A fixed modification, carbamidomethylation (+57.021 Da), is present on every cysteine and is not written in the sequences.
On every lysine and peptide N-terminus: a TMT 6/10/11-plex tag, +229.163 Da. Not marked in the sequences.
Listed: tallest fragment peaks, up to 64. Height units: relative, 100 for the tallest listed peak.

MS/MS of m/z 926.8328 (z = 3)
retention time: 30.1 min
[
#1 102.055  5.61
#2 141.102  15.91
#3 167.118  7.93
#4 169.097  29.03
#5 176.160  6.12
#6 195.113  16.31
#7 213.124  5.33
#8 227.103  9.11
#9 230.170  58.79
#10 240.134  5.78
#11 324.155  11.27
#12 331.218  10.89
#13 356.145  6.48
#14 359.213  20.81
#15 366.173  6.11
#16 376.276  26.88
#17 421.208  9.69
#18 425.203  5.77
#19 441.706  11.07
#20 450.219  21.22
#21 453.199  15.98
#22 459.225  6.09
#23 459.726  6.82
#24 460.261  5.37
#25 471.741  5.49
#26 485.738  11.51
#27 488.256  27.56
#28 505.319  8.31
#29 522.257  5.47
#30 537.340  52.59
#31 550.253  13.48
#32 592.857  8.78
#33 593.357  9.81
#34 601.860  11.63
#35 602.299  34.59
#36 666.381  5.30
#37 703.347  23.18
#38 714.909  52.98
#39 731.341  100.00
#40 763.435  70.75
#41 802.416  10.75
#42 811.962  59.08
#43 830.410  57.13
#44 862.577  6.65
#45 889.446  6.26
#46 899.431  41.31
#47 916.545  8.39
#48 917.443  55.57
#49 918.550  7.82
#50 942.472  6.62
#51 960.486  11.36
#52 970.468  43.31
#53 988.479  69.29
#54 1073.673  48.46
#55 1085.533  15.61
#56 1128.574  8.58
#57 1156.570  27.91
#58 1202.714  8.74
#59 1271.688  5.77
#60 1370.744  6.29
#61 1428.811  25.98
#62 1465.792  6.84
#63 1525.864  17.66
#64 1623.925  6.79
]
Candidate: EENEVSAPAPPPEEPNKEK, 0.99
Molecular formula: C113[13C]12H199N26[15N]3O41 | Precursor neutral mass: 2777.477 Da | Order not shown by the fragments: P15-N16
Marked peaks: 102.055 immonium E, 141.102 internal AP-CO, 167.118 internal PP-CO, 169.097 internal AP, 195.113 internal PP, 227.103 internal PE, 230.170 whole tag, 240.134 internal APA, 324.155 internal PPE, 331.218 a1+, 356.145 internal PEE, 359.213 b1+, 376.276 y1+, 421.208 internal PPPE, 453.199 internal PPEE, 460.261 a2+, 488.256 b2+, 505.319 y2+, 537.340 y5++, 550.253 internal PPPEE, 592.857 y6-H2O++, 593.357 y6-H2O++ 13C, 601.860 y6++, 602.299 b3+, 666.381 y7++, 703.347 a4+, 714.909 y8++, 731.341 b4+, 763.435 y9++, 802.416 a5+, 811.962 y10++, 830.410 b5+, 862.577 y3+, 889.446 a6+, 899.431 b6-H2O+, 917.443 b6+, 960.486 a7+, 970.468 b7-H2O+, 988.479 b7+, 1073.673 y5+, 1085.533 b8+, 1128.574 b17-H2O++, 1156.570 b9+, 1202.714 y6+, 1428.811 y8+, 1525.864 y9+

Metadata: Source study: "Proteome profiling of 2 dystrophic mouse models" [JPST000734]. Species: Mus musculus. Recorded for this sample: strain: C57BL/6 background; material: tibialis anterior muscle; health: mixed: healthy and Duchenne muscular dystrophy models; time: 80 weeks of age; multiplexed genotypes: wild type, mdx, mdx52 (3 mice each); fraction: IEF fraction 32. The proteins underwent trypsin digestion. These are HCD spectra acquired on Q Exactive.